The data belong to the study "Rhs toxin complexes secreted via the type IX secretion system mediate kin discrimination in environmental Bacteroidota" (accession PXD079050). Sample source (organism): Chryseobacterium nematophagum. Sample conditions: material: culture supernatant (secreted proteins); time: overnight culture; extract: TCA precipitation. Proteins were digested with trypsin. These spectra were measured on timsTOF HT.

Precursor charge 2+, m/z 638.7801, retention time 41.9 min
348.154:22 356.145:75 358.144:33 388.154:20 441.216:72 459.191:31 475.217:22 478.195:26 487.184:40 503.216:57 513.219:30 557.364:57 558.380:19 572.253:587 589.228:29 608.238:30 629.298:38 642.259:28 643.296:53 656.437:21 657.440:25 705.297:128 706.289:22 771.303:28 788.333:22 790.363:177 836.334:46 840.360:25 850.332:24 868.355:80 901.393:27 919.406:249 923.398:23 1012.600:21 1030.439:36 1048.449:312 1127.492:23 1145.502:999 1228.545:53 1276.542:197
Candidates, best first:
* MPEEFAMYMK	0.99
Error: +9.3 ppm; Share of listed intensity explained: 84%; Precursor neutral mass: 1275.546 Da
Peak labels:
348.154 22 internal-EFA
356.145 75 internal-PEE
358.144 33 b3
388.154 20 n/a
441.216 72 y3
459.191 31 a4
475.217 22 n/a
478.195 26 n/a
487.184 40 b4
503.216 57 internal-PEEF
513.219 30 internal-FAMY
557.364 57 n/a
558.380 19 n/a
572.253 587 y4
589.228 29 n/a
608.238 30 n/a
629.298 38 n/a
642.259 28 n/a
643.296 53 y5
656.437 21 n/a
657.440 25 n/a
705.297 128 b6
706.289 22 n/a
771.303 28 n/a
788.333 22 n/a
790.363 177 y6
836.334 46 b7
840.360 25 n/a
850.332 24 n/a
868.355 80 n/a
901.393 27 y7-18
919.406 249 y7
923.398 23 n/a
1012.600 21 n/a
1030.439 36 y8-18
1048.449 312 y8
1127.492 23 y9-18
1145.502 999 y9
1228.545 53 n/a
1276.542 197 precursor